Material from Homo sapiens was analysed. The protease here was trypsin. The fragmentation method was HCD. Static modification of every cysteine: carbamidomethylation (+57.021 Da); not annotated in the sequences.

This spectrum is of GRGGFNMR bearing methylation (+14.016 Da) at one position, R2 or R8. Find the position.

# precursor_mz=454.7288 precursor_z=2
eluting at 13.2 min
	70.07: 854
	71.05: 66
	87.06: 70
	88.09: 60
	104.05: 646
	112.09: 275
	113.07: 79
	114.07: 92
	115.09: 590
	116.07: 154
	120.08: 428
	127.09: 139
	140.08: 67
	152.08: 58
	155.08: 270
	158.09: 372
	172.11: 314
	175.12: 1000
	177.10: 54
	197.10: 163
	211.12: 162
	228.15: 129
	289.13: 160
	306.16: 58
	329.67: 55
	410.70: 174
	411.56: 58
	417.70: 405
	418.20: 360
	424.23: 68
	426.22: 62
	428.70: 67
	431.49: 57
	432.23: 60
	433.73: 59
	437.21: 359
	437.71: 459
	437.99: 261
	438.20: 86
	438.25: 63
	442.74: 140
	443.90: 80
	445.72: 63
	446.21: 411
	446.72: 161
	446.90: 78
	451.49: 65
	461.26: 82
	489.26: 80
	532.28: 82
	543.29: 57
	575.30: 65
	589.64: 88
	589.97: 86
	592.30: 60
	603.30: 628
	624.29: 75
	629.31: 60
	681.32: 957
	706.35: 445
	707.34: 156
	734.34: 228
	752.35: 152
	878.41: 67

The location is R2: GR(me)GGFNMR. The signal assigned to y1 at 175.12, b6 at 603.30 and y6 at 681.32 is compatible with R2 and not with R8.

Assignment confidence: 99%
Fragment assignments: y1 175.12; y2 306.16; y5 624.29; y6 681.32; y7^2 426.22; b2 228.15; b5 489.26; b6 603.30; b7 734.34; y1-NH3 158.09; y2-NH3 289.13; y7-NH3^2 417.70; b2-NH3 211.12; a5 461.26; a7 706.35; parent-H2O^2 445.72; parent-NH3^2 446.21; internal R(me)GGF 432.23; imm(N) 87.06; imm(M) 104.05; imm(R-NH3) 112.09; imm(F) 120.08